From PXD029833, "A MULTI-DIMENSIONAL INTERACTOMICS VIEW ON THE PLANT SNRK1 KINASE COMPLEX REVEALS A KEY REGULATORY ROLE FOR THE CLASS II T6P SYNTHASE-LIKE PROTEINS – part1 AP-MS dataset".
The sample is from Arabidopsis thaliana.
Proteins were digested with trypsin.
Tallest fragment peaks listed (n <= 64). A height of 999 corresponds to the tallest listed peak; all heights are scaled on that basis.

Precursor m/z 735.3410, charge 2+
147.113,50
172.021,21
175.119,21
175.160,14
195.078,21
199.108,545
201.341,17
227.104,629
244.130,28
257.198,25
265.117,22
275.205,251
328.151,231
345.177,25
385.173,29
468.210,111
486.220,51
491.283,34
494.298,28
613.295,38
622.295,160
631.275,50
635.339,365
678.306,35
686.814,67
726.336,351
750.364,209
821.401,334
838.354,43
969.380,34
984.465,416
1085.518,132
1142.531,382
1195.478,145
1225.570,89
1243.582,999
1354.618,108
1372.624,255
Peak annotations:
147.113 y1
275.205 y2
491.283 y4
635.339 y6
750.364 y7
821.401 y8
984.465 y9
1085.518 y10
1142.531 y11
1243.582 y12
622.295 y12++
1372.624 y13
686.814 y13++
227.104 b2
328.151 b3
385.173 b4
486.220 b5
1195.478 b12
257.198 y2-H2O
1225.570 y12-H2O
613.295 y12-H2O++
1354.618 y13-H2O
678.306 y13-NH3++
468.210 b5-H2O
631.275 b6-H2O
199.108 a2
726.336 prec-H2O++
244.130 int DK
265.117 int TY
345.177 int TDK
Best candidate: PETGTYADGSTDKK
Chance of being right: 99%
Modified residues: none | Chemical formula: C61H96N16O26 | Theoretical neutral mass: 1468.6682 Da | Cleavages seen: 11 of 13 | From protein: SUPPRESSOR-OF-WHITE-APRICOT/SURP RNA-binding domain containing protein 1 (SWAP1, O49570) | Residues: 591-604 | Protein's organism: Arabidopsis thaliana | Neutral mass: 1468.667 Da | Residues the ladder does not order: G9-S10, T11-D12